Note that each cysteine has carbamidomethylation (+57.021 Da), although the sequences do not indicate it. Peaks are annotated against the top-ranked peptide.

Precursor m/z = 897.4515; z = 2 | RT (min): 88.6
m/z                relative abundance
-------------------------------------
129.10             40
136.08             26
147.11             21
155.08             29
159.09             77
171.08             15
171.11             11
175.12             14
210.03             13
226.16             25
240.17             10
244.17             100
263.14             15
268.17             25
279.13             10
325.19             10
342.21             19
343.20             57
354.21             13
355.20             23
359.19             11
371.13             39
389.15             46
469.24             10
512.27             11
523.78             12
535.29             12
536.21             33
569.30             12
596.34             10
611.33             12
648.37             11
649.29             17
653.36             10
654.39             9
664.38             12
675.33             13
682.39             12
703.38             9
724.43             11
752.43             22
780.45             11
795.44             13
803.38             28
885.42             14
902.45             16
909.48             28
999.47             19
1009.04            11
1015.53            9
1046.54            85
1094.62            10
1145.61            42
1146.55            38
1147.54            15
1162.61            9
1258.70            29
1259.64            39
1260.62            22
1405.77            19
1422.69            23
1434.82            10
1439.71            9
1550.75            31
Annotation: y1 +K at 147.11, y2 +P at 244.17, y4 +YQ at 535.29, y5 +L at 648.37, y6 +F at 795.44, y7 +N at 909.48, y8 +H at 1046.54, y8^2+ at 523.78, y9 +V at 1145.61, y10 +L at 1258.70, y11 +F at 1405.77, y11^2+ at 703.38, b3 +DSW at 389.15, b4 +F at 536.21, b5 +L at 649.29, b7 +VH at 885.42, b8 +N at 999.47, b9 +F at 1146.55, b11 +LY at 1422.69, b12 +Q at 1550.75, y1-H2O at 129.10, y2-H2O at 226.16, y3-H2O at 354.21, y3-NH3 at 355.20, b3-H2O at 371.13, Imm-Y at 136.08, Imm-W at 159.09
Peptide call: DSWFLVHNFLYQPK - confident
Modifications: none | Monoisotopic mass: 1792.8937 Da | Explained intensity: 60% | Protein: Sushi domain-containing protein 2 (SUSD2, Q9UGT4) | Taxon: Homo sapiens

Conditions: Sample source (organism): Homo sapiens. Experimental condition: material: lung tissue; clinical group: lung adenocarcinoma tumor; method: nanoLC-MS/MS, Q Exactive Plus, data-dependent, label-free. Ions fragmented via HCD.